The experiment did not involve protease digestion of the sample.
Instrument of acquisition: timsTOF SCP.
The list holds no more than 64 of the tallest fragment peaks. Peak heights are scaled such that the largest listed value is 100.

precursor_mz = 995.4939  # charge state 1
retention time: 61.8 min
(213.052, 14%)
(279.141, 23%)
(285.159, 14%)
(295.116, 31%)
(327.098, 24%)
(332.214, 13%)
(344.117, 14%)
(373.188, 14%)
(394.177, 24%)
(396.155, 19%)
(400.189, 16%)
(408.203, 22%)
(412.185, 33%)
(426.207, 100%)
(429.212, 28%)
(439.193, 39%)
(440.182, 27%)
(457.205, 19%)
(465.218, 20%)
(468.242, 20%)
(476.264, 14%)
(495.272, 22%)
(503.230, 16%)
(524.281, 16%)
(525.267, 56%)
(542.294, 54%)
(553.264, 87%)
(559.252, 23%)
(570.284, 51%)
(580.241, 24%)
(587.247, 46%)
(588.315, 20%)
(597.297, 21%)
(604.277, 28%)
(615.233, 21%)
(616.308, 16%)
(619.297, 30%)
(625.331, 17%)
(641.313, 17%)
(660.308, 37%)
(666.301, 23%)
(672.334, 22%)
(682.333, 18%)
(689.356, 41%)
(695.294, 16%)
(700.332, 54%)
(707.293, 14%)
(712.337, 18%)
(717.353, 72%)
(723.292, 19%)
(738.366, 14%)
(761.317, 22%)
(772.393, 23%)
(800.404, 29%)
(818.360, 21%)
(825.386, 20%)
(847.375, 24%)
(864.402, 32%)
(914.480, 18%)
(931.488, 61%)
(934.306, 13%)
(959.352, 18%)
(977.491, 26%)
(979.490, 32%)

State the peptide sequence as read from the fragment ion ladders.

From precursor m/z 995.4939 and charge 1+, the neutral mass comes to 994.487 Da.

y ladder, starting at 19.018 for water plus a proton, read from the C-terminus:
y2 279.141: +260.123 = possibly L/I + M(+15.99), or P + Y
y3 426.207: +147.066 = F
y 825.386: +399.179 = a gap of unknown composition
Beyond the last y ion, up to the whole peptide (MH+): 170.11 = possibly A + V, or G + L/I

We read the b series from the N-terminus, starting from a proton (1.007):
b 285.159: +284.152 = possibly Q + R
b 400.189: +115.030 = D
b 457.205: +57.016 = G
b 570.284: +113.079 = L/I
b 717.353: +147.069 = F
b 864.402: +147.049 = M(+15.99)
(MH+ - H2O) less the final b ion: 113.08 = L/I

b 285.159 plus y 825.386 differs from the neutral mass plus two protons by 114.04 = N

That gives <170.11>NDGLFM[Oxidation]L; these steps do not settle the rest. Mass does not tell L from I, so L stands for either.

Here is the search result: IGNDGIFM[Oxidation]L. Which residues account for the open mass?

IG weighs 170.106, for the gap of 170.11.
The whole peptide comes to 994.479 Da, against 994.487 measured.

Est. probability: 98%
Matched peaks:
279.141: y2
426.207: y3
825.386: y7
285.159: b3
400.189: b4
457.205: b5
570.284: b6
717.353: b7
864.402: b8
408.203: y3-18
439.193: b5-18
440.182: b5-17
553.264: b6-17
700.332: b7-17
800.404: b8-64
847.375: b8-17
429.212: a5
542.294: a6
689.356: a7
931.488: prec-64
977.491: prec-18
344.117: int(GNDG)
465.218: int(GIFM[Oxidation])